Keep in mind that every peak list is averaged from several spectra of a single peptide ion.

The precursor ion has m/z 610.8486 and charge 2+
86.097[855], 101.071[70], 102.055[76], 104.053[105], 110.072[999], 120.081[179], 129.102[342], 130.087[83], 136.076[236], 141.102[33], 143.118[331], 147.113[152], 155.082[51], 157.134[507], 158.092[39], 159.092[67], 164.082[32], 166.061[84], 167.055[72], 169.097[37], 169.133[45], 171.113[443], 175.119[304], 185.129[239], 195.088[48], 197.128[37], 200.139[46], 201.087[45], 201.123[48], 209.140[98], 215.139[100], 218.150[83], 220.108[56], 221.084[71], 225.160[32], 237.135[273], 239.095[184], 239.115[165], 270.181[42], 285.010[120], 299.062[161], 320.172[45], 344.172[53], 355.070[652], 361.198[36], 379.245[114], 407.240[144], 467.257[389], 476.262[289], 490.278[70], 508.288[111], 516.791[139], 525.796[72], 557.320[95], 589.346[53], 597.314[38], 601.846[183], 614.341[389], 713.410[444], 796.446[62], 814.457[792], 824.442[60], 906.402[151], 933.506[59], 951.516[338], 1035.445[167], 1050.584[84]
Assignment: AVVHTVGPVWR (prob. 0.99)
Mods: none
Elemental formula: C57H89N17O13
Matched intensity: 57%
Species: Escherichia coli
Labelled peaks: y1+ 175.12; y2+ 361.20; y4+ 557.32; y5+ 614.34; y6+ 713.41; y7+ 814.46; y8+ 951.52; y8++ 476.26; y9+ 1050.58; y9++ 525.80; b2+ 171.11; b3+ 270.18; b4+ 407.24; b5+ 508.29; y1-NH3+ 158.09; y2-NH3+ 344.17; y5-NH3+ 597.31; y7-H2O+ 796.45; y8-H2O+ 933.51; y8-H2O++ 467.26; y9-H2O++ 516.79; b5-H2O+ 490.28; b6-H2O+ 589.35; a2+ 143.12; a4+ 379.25; precursor-H2O++ 601.85; int. GP 155.08; int. PV-CO 169.13; int. PV 197.13; int. TV 201.12; int. VH-CO 209.14; int. VH 237.14; int. HT 239.12; Imm-H 110.07; Imm-W 159.09

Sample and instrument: The biological material was derived from Escherichia coli. Ion dissociation was performed by HCD.